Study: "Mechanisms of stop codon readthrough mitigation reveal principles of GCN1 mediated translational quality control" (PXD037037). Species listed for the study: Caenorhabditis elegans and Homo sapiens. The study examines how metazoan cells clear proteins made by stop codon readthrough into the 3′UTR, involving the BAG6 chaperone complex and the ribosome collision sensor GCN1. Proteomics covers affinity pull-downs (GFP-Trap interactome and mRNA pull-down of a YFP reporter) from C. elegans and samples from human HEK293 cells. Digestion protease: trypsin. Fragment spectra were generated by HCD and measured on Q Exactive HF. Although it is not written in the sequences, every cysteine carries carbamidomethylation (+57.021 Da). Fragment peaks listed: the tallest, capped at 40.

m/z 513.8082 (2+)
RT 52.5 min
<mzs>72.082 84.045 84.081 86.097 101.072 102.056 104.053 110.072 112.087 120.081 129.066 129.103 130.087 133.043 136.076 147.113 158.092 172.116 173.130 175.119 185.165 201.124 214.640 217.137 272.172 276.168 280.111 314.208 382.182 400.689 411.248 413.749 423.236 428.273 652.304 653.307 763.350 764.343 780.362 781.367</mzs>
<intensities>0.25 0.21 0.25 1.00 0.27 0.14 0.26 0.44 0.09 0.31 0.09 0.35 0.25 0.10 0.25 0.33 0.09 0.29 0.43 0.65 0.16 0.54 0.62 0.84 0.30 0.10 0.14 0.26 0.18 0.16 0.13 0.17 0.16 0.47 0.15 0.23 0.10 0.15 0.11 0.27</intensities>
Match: SLLVADPRR
How sure: 95%
Elemental formula: C44H79N15O13
Precursor error: +3.6 ppm
Intensity explained: 36%
Backbone bonds with an ion: 4 of 8
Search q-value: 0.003
Protein: Small ribosomal subunit protein uS9 (rps-16, Q22054)
Organism: Caenorhabditis elegans
Measured neutral mass: 1025.602 Da
Identified fragments: 72.08 is imm. V, 86.10 is imm. L/I, 112.09 is imm. R-NH3, 158.09 is y1-NH3, 173.13 is a2, 175.12 is y1, 201.12 is b2, 314.21 is b3, 411.25 is y3-NH3, 413.75 is y7++, 428.27 is y3